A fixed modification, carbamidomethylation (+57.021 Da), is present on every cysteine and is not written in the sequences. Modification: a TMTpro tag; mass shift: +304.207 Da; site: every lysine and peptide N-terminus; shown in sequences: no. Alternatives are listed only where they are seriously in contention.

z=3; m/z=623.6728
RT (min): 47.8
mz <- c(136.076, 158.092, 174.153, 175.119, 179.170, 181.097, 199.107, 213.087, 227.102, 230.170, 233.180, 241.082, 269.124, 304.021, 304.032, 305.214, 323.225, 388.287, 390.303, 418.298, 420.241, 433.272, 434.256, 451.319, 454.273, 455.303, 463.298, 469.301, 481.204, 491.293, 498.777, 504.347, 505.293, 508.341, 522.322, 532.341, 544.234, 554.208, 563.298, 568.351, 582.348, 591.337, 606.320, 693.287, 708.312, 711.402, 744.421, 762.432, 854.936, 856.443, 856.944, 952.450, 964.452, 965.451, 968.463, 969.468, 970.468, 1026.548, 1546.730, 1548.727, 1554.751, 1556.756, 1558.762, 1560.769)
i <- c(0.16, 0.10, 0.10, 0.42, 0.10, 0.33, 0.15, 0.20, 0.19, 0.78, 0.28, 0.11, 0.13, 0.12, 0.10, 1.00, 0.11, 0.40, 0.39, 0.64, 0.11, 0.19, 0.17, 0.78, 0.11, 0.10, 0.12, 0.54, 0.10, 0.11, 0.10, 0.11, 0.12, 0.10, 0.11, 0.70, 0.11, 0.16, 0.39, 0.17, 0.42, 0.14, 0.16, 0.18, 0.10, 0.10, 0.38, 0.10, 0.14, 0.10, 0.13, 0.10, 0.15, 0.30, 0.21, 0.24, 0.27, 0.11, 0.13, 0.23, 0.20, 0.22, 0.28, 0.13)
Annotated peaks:
- y1+, 451.319
- y3+, 711.402
- y5++, 498.777
- y6++, 563.298
- b1+, 418.298
- b2+, 532.341
- b4+, 744.421
- b5-NH3+, 856.443
- a1+, 390.303
- a2+, 504.347
- internal EREE, 544.234
- whole tag, 305.214
Sequences that fit:
1. INPDEREEMK | 0.99
Modifications: only the fixed ones
Elemental formula: C67[13C]14H135N17[15N]4O26S
Calculated monoisotopic mass: 1867.9959 Da
Precursor error: +0.4 ppm
Bonds covered: 6 of 9
Source protein: Glutamate--cysteine ligase regulatory subunit (Gclm, P48508)
Order taken from the database: P3-D4, R6-E7, E8-M9

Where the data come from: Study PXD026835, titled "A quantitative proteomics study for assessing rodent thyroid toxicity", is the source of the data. Organism of origin: Rattus norvegicus. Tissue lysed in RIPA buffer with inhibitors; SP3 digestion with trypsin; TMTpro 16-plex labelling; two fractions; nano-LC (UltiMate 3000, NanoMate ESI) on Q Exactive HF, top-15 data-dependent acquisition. Experimental condition: strain: Wistar (RjHan:WI), male; material: liver; fraction: 2. Proteins were subjected to digestion with trypsin. Spectra were recorded on Q Exactive HF using HCD fragmentation.